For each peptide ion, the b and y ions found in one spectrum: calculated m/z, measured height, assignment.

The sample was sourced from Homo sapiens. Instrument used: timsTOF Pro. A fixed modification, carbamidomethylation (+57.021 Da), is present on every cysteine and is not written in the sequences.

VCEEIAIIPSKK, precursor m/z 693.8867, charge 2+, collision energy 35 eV
[260.106, 16] "b2";[275.208, 16] "y2";[362.240, 10] "y3";[389.149, 43] "b3";[459.293, 100] "y4";[518.192, 46] "b4";[572.377, 34] "y5";[631.276, 23] "b5"
[685.461, 21] "y6";[702.313, 32] "b6";[756.498, 66] "y7";[815.397, 16] "b7";[869.582, 38] "y8";[928.481, 5] "b8";[998.624, 17] "y9";[1025.534, 14] "b9"
[1127.667, 30] "y10";[1287.698, 8] "y11"

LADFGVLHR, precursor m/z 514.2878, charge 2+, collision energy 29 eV
[300.155, 34] "b3";[312.178, 9] "y2";[425.262, 70] "y3";[524.330, 36] "y4";[581.352, 100] "y5";[603.314, 42] "b6";[728.420, 46] "y6";[843.447, 59] "y7"
[914.484, 36] "y8"

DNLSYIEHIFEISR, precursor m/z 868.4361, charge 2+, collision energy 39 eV
[230.077, 52] "b2";[343.161, 80] "b3";[375.235, 30] "y3";[430.193, 15] "b4";[504.278, 100] "y4";[593.257, 82] "b5";[651.346, 44] "y5";[706.341, 70] "b6"
[764.430, 96] "y6";[835.383, 77] "b7";[901.489, 54] "y7";[1030.532, 48] "y8";[1143.616, 41] "y9";[1306.679, 69] "y10";[1361.637, 72] "b11";[1393.711, 32] "y11"
[1474.721, 13] "b12"

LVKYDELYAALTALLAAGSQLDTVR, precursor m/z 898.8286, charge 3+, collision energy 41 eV
[274.187, 100] "y2";[375.235, 48] "y3";[490.262, 64] "y4";[509.270, 34] "y10²⁺";[548.290, 12] "b9²⁺";[565.812, 27] "y11²⁺";[583.808, 98] "b10²⁺";[603.346, 59] "y5"
[640.350, 79] "b11²⁺";[690.874, 62] "b12²⁺";[726.393, 47] "b13²⁺";[731.405, 26] "y6";[748.388, 55] "b6";[782.935, 65] "b14²⁺";[800.457, 40] "y16²⁺";[818.437, 66] "y7"
[839.477, 53] "b15²⁺";[861.472, 72] "b7";[875.458, 81] "y8";[910.514, 32] "b17²⁺";[946.495, 45] "y9";[1017.532, 56] "y10";[1046.570, 51] "b20²⁺";[1095.572, 13] "b9"
[1103.112, 31] "b21²⁺";[1130.616, 67] "y11";[1166.609, 24] "b10";[1241.663, 46] "y23²⁺";[1243.700, 15] "y12";[1279.693, 12] "b11";[1314.738, 62] "y13";[1380.741, 12] "b12"
[1415.785, 54] "y14";[1451.778, 24] "b13";[1564.862, 11] "b14"

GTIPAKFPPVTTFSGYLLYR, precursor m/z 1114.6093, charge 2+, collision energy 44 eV
[440.250, 93] "b5";[451.266, 31] "y3";[568.345, 79] "b6";[715.414, 100] "b7";[1513.805, 79] "y13";[1660.873, 34] "y14";[1664.868, 69] "b16"